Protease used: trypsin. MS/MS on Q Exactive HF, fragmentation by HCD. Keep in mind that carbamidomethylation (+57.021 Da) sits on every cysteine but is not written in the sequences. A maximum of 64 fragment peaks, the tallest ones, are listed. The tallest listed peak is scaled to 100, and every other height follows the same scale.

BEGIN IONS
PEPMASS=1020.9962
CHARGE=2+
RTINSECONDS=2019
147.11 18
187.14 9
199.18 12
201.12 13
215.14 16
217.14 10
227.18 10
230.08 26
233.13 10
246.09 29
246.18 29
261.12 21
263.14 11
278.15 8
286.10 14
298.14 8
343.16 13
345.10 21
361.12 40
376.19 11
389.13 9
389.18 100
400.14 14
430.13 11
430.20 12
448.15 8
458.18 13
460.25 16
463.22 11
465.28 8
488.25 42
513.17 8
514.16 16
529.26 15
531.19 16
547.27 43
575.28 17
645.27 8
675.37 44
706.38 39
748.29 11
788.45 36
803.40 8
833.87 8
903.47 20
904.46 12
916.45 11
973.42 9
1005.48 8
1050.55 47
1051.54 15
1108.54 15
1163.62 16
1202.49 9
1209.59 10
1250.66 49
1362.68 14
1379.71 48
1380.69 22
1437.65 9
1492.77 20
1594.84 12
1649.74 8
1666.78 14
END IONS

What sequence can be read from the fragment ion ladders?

Precursor neutral mass is 2039.978 Da (m/z 1020.9962, charge state 2+).

y ions read from the C-terminal end; the starting point is water plus a proton (19.018):
y1 147.11: +128.09 = K
y2 246.18: +99.07 = V
y? 547.27: +301.09 = a gap that fits D + W (order open)
y? 675.37: +128.10 = K
y? 788.45: +113.08 = L/I
y? 903.47: +115.02 = D
y? 1050.55: +147.08 = F
y? 1163.62: +113.07 = L/I
y? 1250.66: +87.04 = S
y? 1379.71: +129.05 = E
From the last y ion up to MH+: 661.28 = a gap that this step does not resolve

Here is the b series, read from the N-terminus and starting from a proton (1.007):
b2 246.09: +245.08 = a gap that fits M + N (order open)
b3 361.12: +115.03 = D
b4 448.15: +87.03 = S

b 448.15 plus y 1379.71 differs from the neutral mass plus two protons by 214.13 = a gap that fits L/I + T (order open)

Sequence with mass gaps: [gap 245.08]DS[gap 214.13]ESLFDLK[gap 301.09]VK. Any L could be I.

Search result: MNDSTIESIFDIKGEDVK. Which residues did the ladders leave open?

- MN: calculated 245.083, observed 245.08
- TI: calculated 214.132, observed 214.13
- GED: calculated 301.091, observed 301.09
Total: 2039.972 Da calculated, 2039.978 Da from the precursor.

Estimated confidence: 99%
Peaks accounted for:
y1 147.11
internal TI-CO 187.14
internal SI 201.12
internal TI 215.14
internal ND 230.08
b2 246.09
y2 246.18
b3 361.12
internal IFD 376.19
b4-H2O 430.13
internal KGED 430.20
b4 448.15
internal SIFD 463.22
y5-H2O 529.26
b5-H2O 531.19
y5 547.27
y6 675.37
y7 788.45
y8 903.47
b9-H2O 973.42
y9 1050.55
y10 1163.62
y11 1250.66
y12-NH3 1362.68
y12 1379.71
y13 1492.77